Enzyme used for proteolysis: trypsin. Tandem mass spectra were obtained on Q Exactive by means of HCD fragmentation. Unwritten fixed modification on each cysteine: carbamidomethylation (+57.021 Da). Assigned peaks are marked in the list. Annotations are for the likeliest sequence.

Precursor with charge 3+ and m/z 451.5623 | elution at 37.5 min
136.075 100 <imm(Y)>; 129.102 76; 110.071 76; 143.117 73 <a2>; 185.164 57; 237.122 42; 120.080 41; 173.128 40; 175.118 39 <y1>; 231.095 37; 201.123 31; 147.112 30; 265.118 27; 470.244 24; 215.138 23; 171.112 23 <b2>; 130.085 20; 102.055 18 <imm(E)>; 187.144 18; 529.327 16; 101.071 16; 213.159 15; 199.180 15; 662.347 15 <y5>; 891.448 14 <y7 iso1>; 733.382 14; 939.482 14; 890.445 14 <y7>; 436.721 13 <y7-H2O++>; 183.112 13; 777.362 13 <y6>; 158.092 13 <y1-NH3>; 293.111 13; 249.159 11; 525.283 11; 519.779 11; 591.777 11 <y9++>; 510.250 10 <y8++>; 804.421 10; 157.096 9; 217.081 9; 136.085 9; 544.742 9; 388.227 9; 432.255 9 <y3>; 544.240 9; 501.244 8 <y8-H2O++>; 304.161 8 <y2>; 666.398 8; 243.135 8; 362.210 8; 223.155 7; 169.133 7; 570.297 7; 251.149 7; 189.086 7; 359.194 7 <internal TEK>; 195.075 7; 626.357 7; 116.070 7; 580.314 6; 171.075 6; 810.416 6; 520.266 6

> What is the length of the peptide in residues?
It has 11 residues.

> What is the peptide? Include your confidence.
AVYELDTEKER (0.99)

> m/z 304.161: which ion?
Ion: y2. m/z: 304.161. Corresponds to the last 2 residues (ER), charge 1+.

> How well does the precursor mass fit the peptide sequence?
The m/z calculates to 451.5613, so the error is +2.3 ppm.

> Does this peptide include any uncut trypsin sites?
Count: 1. Location: after K9.